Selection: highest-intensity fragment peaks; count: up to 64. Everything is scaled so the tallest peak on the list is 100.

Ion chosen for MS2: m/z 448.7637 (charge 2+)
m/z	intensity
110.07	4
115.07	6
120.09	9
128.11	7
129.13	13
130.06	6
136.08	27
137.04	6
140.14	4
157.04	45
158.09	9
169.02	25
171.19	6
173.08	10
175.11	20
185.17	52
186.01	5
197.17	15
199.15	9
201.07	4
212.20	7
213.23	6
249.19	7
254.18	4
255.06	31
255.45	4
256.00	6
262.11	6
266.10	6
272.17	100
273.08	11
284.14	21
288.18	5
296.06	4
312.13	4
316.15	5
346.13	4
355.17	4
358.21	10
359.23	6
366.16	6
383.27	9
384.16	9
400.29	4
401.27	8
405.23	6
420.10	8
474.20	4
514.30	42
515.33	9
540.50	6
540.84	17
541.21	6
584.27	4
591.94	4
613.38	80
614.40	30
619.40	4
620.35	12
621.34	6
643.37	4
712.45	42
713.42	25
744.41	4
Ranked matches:
#1 SPVVIEPR: very high, 99%
Mods: none
Theoretical neutral mass: 895.5127 Da
Matched intensity: 57%
Observed mass: 895.513 Da
Assignments:
110.07	4	unassigned
115.07	6	unassigned
120.09	9	unassigned
128.11	7	unassigned
129.13	13	unassigned
130.06	6	unassigned
136.08	27	unassigned
137.04	6	unassigned
140.14	4	unassigned
157.04	45	a2
158.09	9	unassigned
169.02	25	unassigned
171.19	6	unassigned
173.08	10	unassigned
175.11	20	y1
185.17	52	b2
186.01	5	unassigned
197.17	15	unassigned
199.15	9	unassigned
201.07	4	unassigned
212.20	7	unassigned
213.23	6	unassigned
249.19	7	unassigned
254.18	4	y2-H2O
255.06	31	unassigned
255.45	4	unassigned
256.00	6	unassigned
262.11	6	unassigned
266.10	6	b3-H2O
272.17	100	y2
273.08	11	unassigned
284.14	21	b3
288.18	5	unassigned
296.06	4	unassigned
312.13	4	unassigned
316.15	5	unassigned
346.13	4	unassigned
355.17	4	unassigned
358.21	10	unassigned
359.23	6	unassigned
366.16	6	unassigned
383.27	9	b4
384.16	9	unassigned
400.29	4	unassigned
401.27	8	y3
405.23	6	y7²⁺
420.10	8	unassigned
474.20	4	unassigned
514.30	42	y4
515.33	9	y4 13C
540.50	6	unassigned
540.84	17	unassigned
541.21	6	unassigned
584.27	4	unassigned
591.94	4	unassigned
613.38	80	y5
614.40	30	y5 13C
619.40	4	unassigned
620.35	12	unassigned
621.34	6	unassigned
643.37	4	unassigned
712.45	42	y6
713.42	25	y6 13C
744.41	4	unassigned

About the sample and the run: The analysed material came from Chlamydomonas reinhardtii. Cryo-ground cells, digitonin solubilization, anti-FLAG magnetic bead pull-down with 3xFLAG peptide elution, short SDS-PAGE, in-gel trypsin digestion; nanoLC C18 30-min gradient, Orbitrap Fusion Lumos DDA positive mode, HCD ion-trap MS2. The digest was prepared with trypsin. Measurements were performed with Orbitrap Fusion Lumos as the instrument. Fragment tolerance: 0.5 m/z.